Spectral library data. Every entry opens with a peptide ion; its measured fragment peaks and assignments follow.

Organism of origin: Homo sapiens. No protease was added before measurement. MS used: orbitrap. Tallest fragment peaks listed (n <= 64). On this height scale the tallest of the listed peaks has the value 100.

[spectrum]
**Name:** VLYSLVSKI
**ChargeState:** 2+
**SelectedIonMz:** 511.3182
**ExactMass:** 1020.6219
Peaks
185.165: 100 "a2"
120.081: 96
714.425: 94
136.076: 93 "imm. Y"
129.102: 78
742.419: 66
629.336: 46
216.134: 44
346.176: 41 "internal LYS-H2O"
213.160: 30 "b2"
166.086: 28
809.478: 28 "y7"
347.229: 27 "y3"
132.102: 25 "y1"
676.414: 24
201.123: 23
775.484: 22
216.098: 22
260.197: 19 "y2"
364.187: 19 "internal LYS"
219.134: 18
611.326: 17
763.447: 16
110.071: 16
173.128: 16
165.055: 16
827.507: 16
677.327: 16
182.081: 15
217.082: 15
591.326: 14
131.081: 14
704.409: 14
203.081: 14
245.077: 14
276.134: 13
531.255: 12
776.394: 11
549.267: 11
150.058: 11
374.119: 11
159.076: 11
157.134: 11
133.086: 10
663.355: 9
485.260: 9
791.442: 8
251.103: 8
227.030: 8
559.380: 8 "y5"
300.192: 8 "internal SLV"
446.297: 8 "y4"
171.113: 8
601.342: 8
463.256: 7 "b4"
133.032: 7
183.113: 7
249.160: 7
223.108: 7
187.108: 7
678.360: 7
147.113: 7
159.092: 7
483.339: 7
Confidence in the match: 99%

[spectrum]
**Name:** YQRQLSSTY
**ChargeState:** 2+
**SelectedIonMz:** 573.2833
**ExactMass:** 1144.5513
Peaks
136.076: 100 "imm. Y"
661.377: 49 "a5"
182.081: 49 "y1"
129.102: 38
835.441: 37 "a7"
936.489: 31 "a8"
576.288: 30 "b4"
165.055: 29
776.406: 23 "b6"
689.375: 22 "b5"
748.410: 22 "a6"
845.426: 22 "b7-H2O"
283.129: 21 "y2"
448.230: 18 "b3"
499.299: 17
903.559: 15
854.436: 15 "y7"
110.071: 15
863.437: 14 "b7"
758.394: 12 "b6-H2O"
244.166: 12
120.081: 11
946.473: 11 "b8-H2O"
189.087: 10 "internal ST"
181.097: 10
171.149: 9
334.139: 9
265.119: 8 "y2-H2O"
161.092: 8 "internal ST-CO"
195.088: 8
1126.677: 8
214.155: 8
548.294: 8 "a4"
756.490: 8
292.130: 8 "b2"
196.144: 7
627.393: 6
201.123: 6 "internal LS"
197.128: 6
116.071: 6
948.518: 6
231.098: 5
982.495: 5 "y8"
129.066: 5
397.280: 5
964.483: 5 "b8"
143.081: 5
237.123: 5
342.157: 5
559.262: 4 "b4-NH3"
1179.551: 4
817.427: 4
171.076: 4 "internal ST-H2O"
175.119: 4
268.140: 4
258.109: 4
115.087: 4
147.044: 4
817.481: 4
409.243: 4
125.071: 4
274.651: 4
119.049: 4
224.140: 4
Confidence in the match: 99%

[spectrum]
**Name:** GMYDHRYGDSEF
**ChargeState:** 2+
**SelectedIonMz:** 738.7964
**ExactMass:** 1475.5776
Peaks
136.076: 100 "imm. Y"
133.086: 74
113.071: 67
1010.432: 63 "y8"
120.081: 52 "imm. F"
110.071: 51 "imm. H"
129.102: 44
161.074: 35 "a2"
111.044: 31
629.279: 30
350.219: 22
166.086: 21 "y1"
1125.457: 20 "y9"
237.135: 18
155.070: 18
177.112: 17
1288.529: 17 "y10"
1095.438: 16 "b9"
548.220: 16 "b9++"
169.049: 13
907.367: 13
217.082: 12 "internal SE"
845.353: 12
243.123: 11
744.304: 11
277.119: 11 "y2-H2O"
199.097: 11
454.188: 10
817.360: 10
277.141: 9
873.376: 9 "y7"
189.069: 9 "b2"
760.323: 9 "b6"
184.073: 9
173.128: 8
1179.765: 8
239.150: 8
131.070: 8
297.156: 8
201.124: 8
582.299: 7
189.087: 7 "internal SE-CO"
213.076: 7
716.312: 7
137.060: 7
203.081: 7
639.430: 7
169.097: 7
147.113: 7
363.155: 7
863.362: 7
698.301: 6
1283.513: 6
113.060: 6
231.113: 6
726.304: 6
287.149: 6
215.139: 6
960.381: 6
199.181: 5
257.102: 5
226.119: 5
294.168: 5 "internal HR"
711.454: 5
Confidence in the match: 99%

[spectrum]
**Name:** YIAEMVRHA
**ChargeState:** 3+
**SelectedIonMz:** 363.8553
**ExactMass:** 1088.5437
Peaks
136.076: 100 "imm. Y"
543.361: 26
613.324: 20 "y5"
129.102: 17
742.366: 16 "y6"
813.403: 13 "y7"
119.049: 12
147.044: 11
455.777: 11
671.455: 9
249.160: 9 "a2"
173.092: 9 "internal AE-CO"
724.355: 8 "y6-H2O"
110.071: 7 "imm. H"
456.269: 7
482.284: 6 "y4"
201.087: 6 "internal AE"
387.271: 5
383.215: 4 "y3"
486.340: 4
157.133: 4 "internal IA-CO"
341.187: 4
227.114: 4 "y2"
212.103: 4
800.497: 3
240.134: 3
181.097: 3
587.297: 3
155.081: 3
399.725: 2
459.303: 2
185.128: 2 "internal IA"
430.277: 2
313.199: 2
387.217: 2 "internal MVR"
307.166: 2 "y5++"
497.272: 2
195.076: 2
296.172: 2
407.205: 2 "y7++"
376.724: 2
459.219: 2 "b4-H2O"
327.719: 2
516.259: 2 "internal EMVR"
596.296: 2 "y5-NH3"
239.151: 2
227.030: 1
370.245: 1
391.747: 1
802.444: 1
336.232: 1
304.160: 1
496.283: 1
653.317: 1
229.165: 1
574.330: 1
157.097: 1
331.209: 1
187.144: 1
366.188: 1 "y3-NH3"
157.108: 1
241.082: 1
447.265: 1
112.087: 1 "imm. R-NH3"
Confidence in the match: 99%

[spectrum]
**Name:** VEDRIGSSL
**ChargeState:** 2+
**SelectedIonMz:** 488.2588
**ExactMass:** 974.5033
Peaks
876.442: 100 "y8"
129.102: 79
747.398: 70 "y7"
132.102: 56 "y1"
201.123: 32 "a2"
816.421: 29 "a8"
233.150: 20
120.081: 19
729.390: 19 "y7-H2O"
173.128: 18
216.098: 18
858.432: 18 "y8-H2O"
632.372: 17 "y6"
203.081: 17
219.134: 17 "y2"
136.076: 17
110.071: 15
229.118: 15 "b2"
187.071: 14
159.076: 14
757.384: 13 "b7"
685.398: 13
244.093: 12
185.165: 12
240.134: 12 "internal IGS-H2O"
763.356: 12
844.416: 12 "b8"
173.092: 11
229.155: 10
462.292: 10
199.072: 10
521.355: 10
500.249: 9 "b4"
371.240: 9
255.109: 9
115.087: 9
670.352: 8 "b6"
471.292: 8
358.210: 8
270.109: 8
258.145: 8 "internal IGS"
674.397: 8
554.329: 8
185.128: 8
634.317: 7
118.086: 7
215.139: 7
143.118: 7
230.114: 7
187.144: 7
616.302: 7
660.985: 7
549.350: 6
631.309: 6
227.029: 6
259.165: 6
611.310: 6
739.376: 6 "b7-H2O"
503.318: 6
357.176: 6
242.186: 6
431.236: 6
155.118: 6
213.123: 5
Confidence in the match: 99%

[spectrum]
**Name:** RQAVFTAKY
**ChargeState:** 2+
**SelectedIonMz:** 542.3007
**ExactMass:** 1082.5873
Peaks
129.102: 100
746.430: 64 "a7"
774.425: 26 "b7"
703.387: 23 "b6"
136.076: 20 "imm. Y"
685.377: 19 "b6-H2O"
675.393: 18 "a6"
120.081: 18 "imm. F"
602.340: 17 "b5"
455.272: 15 "b4"
200.139: 11
702.404: 10
659.360: 10
110.071: 9
310.176: 9 "y2"
182.081: 9 "y1"
574.345: 9 "a5"
165.054: 8
730.396: 8
133.086: 7
791.450: 6
736.435: 5
1083.638: 5
427.277: 5 "a4"
788.499: 4
155.070: 4
147.113: 4
500.307: 4
309.156: 3
460.770: 3
226.119: 3
668.353: 3
356.204: 3 "b3"
186.087: 3
658.367: 3
157.108: 3
585.312: 3 "b5-NH3"
293.114: 3
111.044: 3
729.406: 3
130.086: 3
902.520: 3 "b8"
293.150: 3 "y2-NH3"
189.087: 3
219.113: 3
203.081: 3
410.251: 3
279.134: 3
225.134: 2
171.149: 2
184.073: 2
181.097: 2
199.108: 2
756.417: 2 "b7-H2O"
173.129: 2
343.193: 2 "b6-H2O++"
112.087: 2 "imm. R-NH3"
217.107: 2
227.103: 2
757.398: 2 "b7-NH3"
327.167: 2
631.367: 2
730.349: 2
227.031: 2
Confidence in the match: 99%